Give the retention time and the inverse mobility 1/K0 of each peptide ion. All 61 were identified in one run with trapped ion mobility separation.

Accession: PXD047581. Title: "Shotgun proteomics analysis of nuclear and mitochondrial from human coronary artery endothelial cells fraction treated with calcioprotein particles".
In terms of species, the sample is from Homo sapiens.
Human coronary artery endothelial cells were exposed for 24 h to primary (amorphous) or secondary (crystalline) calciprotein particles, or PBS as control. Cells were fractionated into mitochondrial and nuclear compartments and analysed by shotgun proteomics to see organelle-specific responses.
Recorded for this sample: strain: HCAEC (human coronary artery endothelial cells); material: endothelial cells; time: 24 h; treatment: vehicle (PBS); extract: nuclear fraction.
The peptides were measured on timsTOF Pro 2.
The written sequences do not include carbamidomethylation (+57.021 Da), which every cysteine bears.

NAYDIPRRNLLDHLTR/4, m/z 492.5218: 24.9 min, 1/K0 0.770
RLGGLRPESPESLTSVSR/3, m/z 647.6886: 20.8 min, 1/K0 0.894
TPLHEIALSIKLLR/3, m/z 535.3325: 38.5 min, 1/K0 0.841
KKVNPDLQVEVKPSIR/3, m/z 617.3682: 16.4 min, 1/K0 0.921
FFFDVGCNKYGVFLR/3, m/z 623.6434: 45.8 min, 1/K0 0.834
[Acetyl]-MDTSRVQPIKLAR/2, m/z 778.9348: 25.6 min, 1/K0 1.055
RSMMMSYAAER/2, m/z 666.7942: 13.8 min, 1/K0 0.973
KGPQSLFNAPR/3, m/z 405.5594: 16.2 min, 1/K0 0.722
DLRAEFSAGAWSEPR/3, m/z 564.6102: 33.3 min, 1/K0 0.879
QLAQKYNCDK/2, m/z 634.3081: 7.6 min, 1/K0 0.942
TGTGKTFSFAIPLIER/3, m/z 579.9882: 43.2 min, 1/K0 0.841
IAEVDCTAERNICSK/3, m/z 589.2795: 14.5 min, 1/K0 0.872
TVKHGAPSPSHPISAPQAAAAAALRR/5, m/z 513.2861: 16.0 min, 1/K0 0.889
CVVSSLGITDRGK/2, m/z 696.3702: 18.2 min, 1/K0 1.018
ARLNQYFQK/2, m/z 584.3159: 13.1 min, 1/K0 0.918
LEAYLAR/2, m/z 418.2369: 16.1 min, 1/K0 0.783
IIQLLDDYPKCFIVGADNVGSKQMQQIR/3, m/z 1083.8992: 44.5 min, 1/K0 1.253
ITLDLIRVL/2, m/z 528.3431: 49.6 min, 1/K0 0.863
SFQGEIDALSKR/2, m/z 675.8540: 23.9 min, 1/K0 1.018
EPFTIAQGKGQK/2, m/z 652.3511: 12.1 min, 1/K0 0.993
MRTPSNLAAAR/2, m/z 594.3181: 10.8 min, 1/K0 0.912
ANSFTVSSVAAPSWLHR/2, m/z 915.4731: 35.8 min, 1/K0 1.157
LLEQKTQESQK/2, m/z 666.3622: 7.7 min, 1/K0 0.992
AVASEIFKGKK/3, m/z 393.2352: 10.0 min, 1/K0 0.689
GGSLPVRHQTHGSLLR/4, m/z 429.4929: 9.9 min, 1/K0 0.779
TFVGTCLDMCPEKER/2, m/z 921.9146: 25.1 min, 1/K0 1.089
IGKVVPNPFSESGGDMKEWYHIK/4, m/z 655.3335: 34.8 min, 1/K0 0.925
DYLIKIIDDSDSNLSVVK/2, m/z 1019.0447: 44.9 min, 1/K0 1.212
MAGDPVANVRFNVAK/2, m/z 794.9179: 26.3 min, 1/K0 1.071
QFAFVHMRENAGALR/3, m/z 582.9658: 23.4 min, 1/K0 0.843
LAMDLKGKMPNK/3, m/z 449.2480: 15.1 min, 1/K0 0.738
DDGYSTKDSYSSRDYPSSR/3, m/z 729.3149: 11.0 min, 1/K0 0.918
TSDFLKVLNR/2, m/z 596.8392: 28.1 min, 1/K0 0.938
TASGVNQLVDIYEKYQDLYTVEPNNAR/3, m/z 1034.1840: 47.3 min, 1/K0 1.193
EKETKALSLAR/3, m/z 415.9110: 9.1 min, 1/K0 0.766
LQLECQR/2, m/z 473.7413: 11.5 min, 1/K0 0.807
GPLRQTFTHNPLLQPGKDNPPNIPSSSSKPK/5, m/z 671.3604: 24.0 min, 1/K0 0.981
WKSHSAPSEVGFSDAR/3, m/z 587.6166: 13.0 min, 1/K0 0.830
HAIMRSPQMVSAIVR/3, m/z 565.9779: 22.3 min, 1/K0 0.885
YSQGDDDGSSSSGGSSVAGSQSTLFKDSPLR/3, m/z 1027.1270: 29.5 min, 1/K0 1.039
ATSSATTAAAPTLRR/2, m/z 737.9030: 10.6 min, 1/K0 1.046
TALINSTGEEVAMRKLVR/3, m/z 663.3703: 27.5 min, 1/K0 0.916
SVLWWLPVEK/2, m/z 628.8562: 49.1 min, 1/K0 0.913
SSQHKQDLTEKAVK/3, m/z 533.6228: 7.2 min, 1/K0 0.828
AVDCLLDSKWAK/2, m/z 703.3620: 26.0 min, 1/K0 1.032
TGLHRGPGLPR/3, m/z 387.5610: 8.6 min, 1/K0 0.768
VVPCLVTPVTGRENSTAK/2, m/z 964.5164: 23.4 min, 1/K0 1.140
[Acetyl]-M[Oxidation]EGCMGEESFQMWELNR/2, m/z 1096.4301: 46.2 min, 1/K0 1.197
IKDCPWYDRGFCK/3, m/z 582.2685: 18.8 min, 1/K0 0.860
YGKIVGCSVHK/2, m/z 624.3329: 8.2 min, 1/K0 0.962
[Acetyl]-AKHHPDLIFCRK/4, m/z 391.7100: 11.6 min, 1/K0 0.709
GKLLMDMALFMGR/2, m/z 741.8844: 45.1 min, 1/K0 1.007
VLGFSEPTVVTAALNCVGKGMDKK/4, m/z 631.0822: 44.5 min, 1/K0 0.884
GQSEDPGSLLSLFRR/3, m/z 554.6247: 42.0 min, 1/K0 0.854
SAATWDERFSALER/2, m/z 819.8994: 27.8 min, 1/K0 1.064
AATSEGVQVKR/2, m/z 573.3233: 7.8 min, 1/K0 0.925
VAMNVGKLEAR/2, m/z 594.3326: 15.7 min, 1/K0 0.944
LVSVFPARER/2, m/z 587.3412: 18.9 min, 1/K0 0.925
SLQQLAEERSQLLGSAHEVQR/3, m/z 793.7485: 28.4 min, 1/K0 1.056
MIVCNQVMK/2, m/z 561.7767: 18.1 min, 1/K0 0.893
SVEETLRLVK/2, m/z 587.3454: 21.4 min, 1/K0 0.924